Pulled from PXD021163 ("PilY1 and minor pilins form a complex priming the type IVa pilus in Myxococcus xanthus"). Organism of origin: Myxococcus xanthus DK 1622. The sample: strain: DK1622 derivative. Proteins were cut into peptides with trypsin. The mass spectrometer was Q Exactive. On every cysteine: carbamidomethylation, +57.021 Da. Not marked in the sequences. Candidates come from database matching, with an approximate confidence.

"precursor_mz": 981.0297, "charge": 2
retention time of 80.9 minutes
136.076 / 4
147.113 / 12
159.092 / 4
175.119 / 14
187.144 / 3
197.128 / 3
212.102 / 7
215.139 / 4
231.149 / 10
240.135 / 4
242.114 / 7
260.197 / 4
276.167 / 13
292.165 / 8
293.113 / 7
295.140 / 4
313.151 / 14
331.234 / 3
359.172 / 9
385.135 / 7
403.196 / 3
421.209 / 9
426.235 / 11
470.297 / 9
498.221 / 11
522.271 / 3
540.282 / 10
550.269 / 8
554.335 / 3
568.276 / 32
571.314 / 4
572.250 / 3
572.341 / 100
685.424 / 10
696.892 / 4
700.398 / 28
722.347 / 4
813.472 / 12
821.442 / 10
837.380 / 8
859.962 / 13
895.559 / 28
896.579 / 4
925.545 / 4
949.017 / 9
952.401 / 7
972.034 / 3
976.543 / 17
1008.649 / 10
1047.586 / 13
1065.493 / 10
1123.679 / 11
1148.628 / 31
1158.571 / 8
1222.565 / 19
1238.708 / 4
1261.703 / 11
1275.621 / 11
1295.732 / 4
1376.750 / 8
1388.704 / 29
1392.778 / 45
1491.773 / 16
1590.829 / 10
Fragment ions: y(1) = 175.12 | y(6) = 700.40 | y(7) = 813.47 | y(8) = 976.54 | y(9) = 1047.59 | y(10) = 1148.63 | y(11) = 1261.70 | y(12) = 1376.75 | y(13) = 1491.77 | y(14) = 1590.83 | y(15)²⁺ = 859.96 | b(4) = 470.30 | a(2) = 215.14 | p-H2O²⁺ = 972.03 | imm(Y) = 136.08
Proposed sequence: IEKVDDITAYIPLESVR (0.99)
Mods: none | Formula: C88H145N21O29 | Calculated monoisotopic mass: 1960.0517 Da | Precursor error: -3.5 ppm | Explained intensity: 26% | Source protein: Peptidase M1 membrane alanine aminopeptidase domain-containing protein (MXAN_3159, Q1D7L1) | Taxon: Myxococcus xanthus | Neutral mass: 1960.045 Da | Order not shown by the fragments: I1-E2, P12-V16
Further peaks fit a co-eluting peptide: KYEFPGDDIPIIPGSALK (2+), giving y(1) = 147.11 | y(2) = 260.20 | b(2) = 292.17 | y(3) = 331.23 | b(3) = 421.21 | b(4) = 568.28 | y(6) = 572.34 | y(7) = 685.42 | b(6) = 722.35 | b(7) = 837.38 | y(9) = 895.56 | b(8) = 952.40 | y(10) = 1008.65 | b(9) = 1065.49 | b(11) = 1275.62 | b(12) = 1388.70 | y(14) = 1392.78